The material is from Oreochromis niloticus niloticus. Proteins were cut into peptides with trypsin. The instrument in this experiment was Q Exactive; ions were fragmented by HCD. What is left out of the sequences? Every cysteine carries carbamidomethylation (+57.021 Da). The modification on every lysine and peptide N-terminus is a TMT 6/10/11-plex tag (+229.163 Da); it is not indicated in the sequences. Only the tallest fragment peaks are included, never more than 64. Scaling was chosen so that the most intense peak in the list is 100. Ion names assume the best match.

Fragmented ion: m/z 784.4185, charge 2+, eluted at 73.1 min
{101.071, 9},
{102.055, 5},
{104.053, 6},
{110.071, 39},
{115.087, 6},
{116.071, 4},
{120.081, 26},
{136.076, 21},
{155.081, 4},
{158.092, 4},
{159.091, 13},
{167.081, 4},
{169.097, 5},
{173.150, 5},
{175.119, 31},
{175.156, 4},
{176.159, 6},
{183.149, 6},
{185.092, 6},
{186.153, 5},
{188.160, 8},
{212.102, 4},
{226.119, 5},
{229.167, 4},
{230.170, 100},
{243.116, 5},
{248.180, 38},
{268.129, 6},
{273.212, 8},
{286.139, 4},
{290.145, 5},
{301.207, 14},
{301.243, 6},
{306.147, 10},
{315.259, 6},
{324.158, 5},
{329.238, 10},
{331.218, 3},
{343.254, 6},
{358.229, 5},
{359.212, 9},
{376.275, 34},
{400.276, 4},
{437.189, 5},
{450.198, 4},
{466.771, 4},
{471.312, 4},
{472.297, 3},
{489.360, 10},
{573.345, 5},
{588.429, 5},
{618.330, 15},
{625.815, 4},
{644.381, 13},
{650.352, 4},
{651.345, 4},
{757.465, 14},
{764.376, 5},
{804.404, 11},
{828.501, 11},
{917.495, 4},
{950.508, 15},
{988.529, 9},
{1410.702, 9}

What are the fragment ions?
E immonium (102.06), Y immonium (136.08), y1-NH3 (158.09), W immonium (159.09), y1 (175.12), tag ion (230.17), a1 (273.21), b1 (301.21), y3-NH3 (450.20), b4 (618.33), y5 (651.35), b5 (804.40), b6 (917.50), y7 (950.51), b7 (988.53)

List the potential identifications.
ATTDWIAIYER
Certainty: 99%

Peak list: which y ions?
y1, y5 and y7.

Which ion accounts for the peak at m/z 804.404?
m/z 804.404 is identified as b5, representing the first 5 residues (ATTDW), charge 1+.

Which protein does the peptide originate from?
cAMP-dependent protein kinase (prkacbb, A0A669E8E5), residues 332 to 342.